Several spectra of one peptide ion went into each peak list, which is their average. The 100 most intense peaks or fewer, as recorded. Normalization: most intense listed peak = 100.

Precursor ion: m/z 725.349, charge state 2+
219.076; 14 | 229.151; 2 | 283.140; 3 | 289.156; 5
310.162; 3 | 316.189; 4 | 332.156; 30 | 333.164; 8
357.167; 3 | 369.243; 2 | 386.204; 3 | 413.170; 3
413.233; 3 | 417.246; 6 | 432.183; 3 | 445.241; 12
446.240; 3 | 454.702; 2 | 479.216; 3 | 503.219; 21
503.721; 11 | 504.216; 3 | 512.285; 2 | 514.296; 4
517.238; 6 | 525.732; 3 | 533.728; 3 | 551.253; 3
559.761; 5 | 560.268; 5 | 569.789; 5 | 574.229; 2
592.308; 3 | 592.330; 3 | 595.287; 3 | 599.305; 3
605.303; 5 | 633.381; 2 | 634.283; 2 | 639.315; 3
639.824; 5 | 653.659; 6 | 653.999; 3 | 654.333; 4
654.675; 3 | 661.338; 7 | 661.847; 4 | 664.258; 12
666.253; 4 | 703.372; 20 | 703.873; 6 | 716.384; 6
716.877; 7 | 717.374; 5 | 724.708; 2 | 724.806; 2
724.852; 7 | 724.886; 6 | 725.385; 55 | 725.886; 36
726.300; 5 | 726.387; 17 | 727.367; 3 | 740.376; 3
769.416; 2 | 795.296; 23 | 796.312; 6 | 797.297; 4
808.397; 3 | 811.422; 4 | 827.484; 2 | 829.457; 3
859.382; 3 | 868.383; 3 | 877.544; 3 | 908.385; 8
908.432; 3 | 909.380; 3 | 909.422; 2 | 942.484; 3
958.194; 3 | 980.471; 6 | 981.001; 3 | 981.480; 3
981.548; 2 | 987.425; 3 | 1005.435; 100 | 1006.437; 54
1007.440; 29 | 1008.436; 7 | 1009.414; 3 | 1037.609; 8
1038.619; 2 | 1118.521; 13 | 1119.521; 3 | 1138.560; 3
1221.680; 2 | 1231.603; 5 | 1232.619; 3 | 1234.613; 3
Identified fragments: [(289.156, "y2 +NR"), (664.258, "y5 +MED"), (795.296, "y6 +M"), (908.385, "y7 +L"), (454.702, "y7(2+)"), (1005.435, "y8 +P"), (503.219, "y8(2+)"), (1118.521, "y9 +L"), (559.761, "y9(2+)"), (1231.603, "y10 +L"), (219.076, "b2 +SM"), (332.156, "b3 +L"), (445.241, "b4 +L"), (987.425, "y8-H2O"), (551.253, "y9-NH3(2+)"), (417.246, "a4"), (333.164, "b3 13C"), (446.240, "b4 13C"), (503.721, "y8(2+) 13C"), (504.216, "y8(2+) 13C2"), (560.268, "y9(2+) 13C"), (796.312, "y6 13C"), (909.380, "y7 13C"), (1006.437, "y8 13C"), (1007.440, "y8 13C2"), (1008.436, "y8 13C3"), (1119.521, "y9 13C"), (1232.619, "y10 13C")]
Top hit: SMLLPLMMEDNR [0.99]
Molecular formula: C60H104N16O19S3 | Cleavages seen: 7 of 11

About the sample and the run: The sample material stems from Zea mays. Peptides were fragmented with CID.